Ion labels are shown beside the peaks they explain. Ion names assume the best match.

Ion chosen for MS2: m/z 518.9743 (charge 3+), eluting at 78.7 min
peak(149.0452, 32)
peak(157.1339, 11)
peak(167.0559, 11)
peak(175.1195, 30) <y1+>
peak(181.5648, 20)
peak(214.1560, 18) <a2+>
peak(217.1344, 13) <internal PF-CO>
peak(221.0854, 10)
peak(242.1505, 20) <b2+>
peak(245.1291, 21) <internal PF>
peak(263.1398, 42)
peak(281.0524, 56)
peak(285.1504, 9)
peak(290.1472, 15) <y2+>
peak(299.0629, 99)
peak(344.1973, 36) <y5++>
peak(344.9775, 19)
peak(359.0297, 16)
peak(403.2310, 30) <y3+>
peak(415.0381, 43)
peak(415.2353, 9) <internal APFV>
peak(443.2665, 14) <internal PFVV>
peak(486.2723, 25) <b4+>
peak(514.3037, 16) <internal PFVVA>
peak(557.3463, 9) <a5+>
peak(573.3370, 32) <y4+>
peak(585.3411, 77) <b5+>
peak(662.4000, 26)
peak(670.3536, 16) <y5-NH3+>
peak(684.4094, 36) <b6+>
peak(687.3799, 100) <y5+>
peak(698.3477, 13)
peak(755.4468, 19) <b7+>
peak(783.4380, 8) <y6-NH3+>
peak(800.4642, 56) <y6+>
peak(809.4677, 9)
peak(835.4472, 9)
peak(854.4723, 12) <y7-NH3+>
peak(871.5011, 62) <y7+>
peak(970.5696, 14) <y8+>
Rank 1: K[+42.0106]APFVVALNK[+42.0106]IDR - probable, 90%
Modified residues: acetylation on K1 and acetylation on K10; Calculated mass: 1553.8930 Da; From protein: Eukaryotic translation initiation factor 5B (FUN12, P39730); Observed mass: 1553.901 Da; Residues the ladder does not order: K1-A2, P3-F4

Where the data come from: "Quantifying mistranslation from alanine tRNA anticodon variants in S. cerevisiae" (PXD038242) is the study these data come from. The sample was prepared from Saccharomyces cerevisiae. Conditions of this sample: material: cells; medium: medium lacking leucine and uracil. Digestion of the proteins employed trypsin. Fragmentation was carried out by HCD, with Orbitrap Eclipse as the instrument.